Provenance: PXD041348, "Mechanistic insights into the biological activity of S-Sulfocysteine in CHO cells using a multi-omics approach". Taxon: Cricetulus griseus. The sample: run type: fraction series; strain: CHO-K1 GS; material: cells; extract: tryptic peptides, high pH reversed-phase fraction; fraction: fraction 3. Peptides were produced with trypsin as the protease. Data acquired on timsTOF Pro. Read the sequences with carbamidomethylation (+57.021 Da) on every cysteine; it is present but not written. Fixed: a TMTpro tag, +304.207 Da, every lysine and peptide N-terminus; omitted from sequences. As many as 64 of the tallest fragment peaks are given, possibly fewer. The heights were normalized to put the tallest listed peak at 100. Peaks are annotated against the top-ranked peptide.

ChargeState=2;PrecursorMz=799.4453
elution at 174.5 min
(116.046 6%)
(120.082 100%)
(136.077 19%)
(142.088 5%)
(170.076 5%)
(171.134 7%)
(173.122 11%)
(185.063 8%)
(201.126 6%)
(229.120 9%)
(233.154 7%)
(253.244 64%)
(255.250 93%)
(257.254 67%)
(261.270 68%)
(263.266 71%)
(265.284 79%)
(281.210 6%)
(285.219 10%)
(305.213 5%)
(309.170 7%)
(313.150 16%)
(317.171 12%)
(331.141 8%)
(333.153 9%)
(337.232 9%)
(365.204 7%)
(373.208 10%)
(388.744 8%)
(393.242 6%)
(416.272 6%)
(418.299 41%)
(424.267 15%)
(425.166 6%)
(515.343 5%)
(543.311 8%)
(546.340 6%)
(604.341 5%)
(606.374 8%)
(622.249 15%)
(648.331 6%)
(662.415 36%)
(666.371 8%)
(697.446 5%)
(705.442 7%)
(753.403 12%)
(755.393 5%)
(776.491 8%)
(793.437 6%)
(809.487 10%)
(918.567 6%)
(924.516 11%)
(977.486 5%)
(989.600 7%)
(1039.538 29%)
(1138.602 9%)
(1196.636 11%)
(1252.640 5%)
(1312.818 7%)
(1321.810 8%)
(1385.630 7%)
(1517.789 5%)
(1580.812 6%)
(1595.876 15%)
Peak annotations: 233.154 is y2+ +TL; 418.299 is b1+ +I; 515.343 is b2+ +P; 662.415 is b3+ +F; 809.487 is b4+ +F; 924.516 is b5+ +D; 1039.538 is b6+ +D; 1138.602 is b7+ +V; 622.249 is PFFDD internal; 120.082 is immonium F; 305.213 is cleaved tag
Suggested sequence: IPFFDDVGAVTL
Chance of being right: 99%
Alternatives: none
Elemental formula: C70[13C]7H117N13[15N]2O21
Theoretical neutral mass: 1596.8724 Da
Measured neutral mass: 1596.876 Da